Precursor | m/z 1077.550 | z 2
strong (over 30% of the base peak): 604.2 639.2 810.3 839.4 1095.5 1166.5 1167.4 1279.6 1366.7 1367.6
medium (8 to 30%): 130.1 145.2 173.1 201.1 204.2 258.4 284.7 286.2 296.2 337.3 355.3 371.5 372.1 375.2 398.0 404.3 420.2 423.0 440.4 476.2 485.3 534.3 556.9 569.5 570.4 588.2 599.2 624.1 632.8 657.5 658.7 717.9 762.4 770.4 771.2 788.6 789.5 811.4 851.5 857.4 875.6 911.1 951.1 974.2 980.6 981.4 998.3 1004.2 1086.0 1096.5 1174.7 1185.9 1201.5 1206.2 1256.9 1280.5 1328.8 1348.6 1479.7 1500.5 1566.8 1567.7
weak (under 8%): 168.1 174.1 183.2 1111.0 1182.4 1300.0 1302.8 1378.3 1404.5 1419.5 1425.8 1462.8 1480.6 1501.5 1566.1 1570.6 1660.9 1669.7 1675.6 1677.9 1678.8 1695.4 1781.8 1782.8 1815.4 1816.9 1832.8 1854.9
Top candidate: TALSSQSISLADTFQGATVEK
Confidence in the match: 99%
Other contenders: none close
PTMs: none; Calculated monoisotopic mass: 2153.0852 Da; Intensity explained: 46%; Bonds covered: 13 of 20; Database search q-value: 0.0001; Source protein: Uncharacterized protein isoform X1 (elapor2a, A0AB32T786); Residues: 749-769; Taxon: Danio rerio
Annotated peaks: 130.1 [y1-NH3+]; 145.2 [a2+]; 173.1 [b2+]; 286.2 [b3+]; 375.2 [y3+]; 476.2 [y4+]; 588.2 [b6+]; 604.2 [y6+]; 770.4 [b8-H2O+]; 857.4 [b9-H2O+]; 1095.5 [y10+]; 1096.5 [y10+ isotope]; 1166.5 [y11+]; 1167.4 [y11+ isotope]; 1174.7 [b12+]; 1279.6 [y12+]; 1280.5 [y12+ isotope]; 1348.6 [y13-H2O+]; 1366.7 [y13+]; 1367.6 [y13+ isotope]; 1462.8 [y14-NH3+]; 1479.7 [y14+]; 1480.6 [y14+ isotope]; 1566.8 [y15+]; 1567.7 [y15+ isotope]; 1660.9 [b17-H2O+]; 1677.9 [y16-NH3+]; 1678.8 [b17+]; 1781.8 [y17+]; 1782.8 [y17+ isotope]

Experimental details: Source species: Danio rerio. Experimental condition: material: extracellular vesicles. Proteins were digested with trypsin. The mass spectrometer used was LTQ Orbitrap, with HCD as the fragmentation method. Fragment tolerance: 0.5 m/z.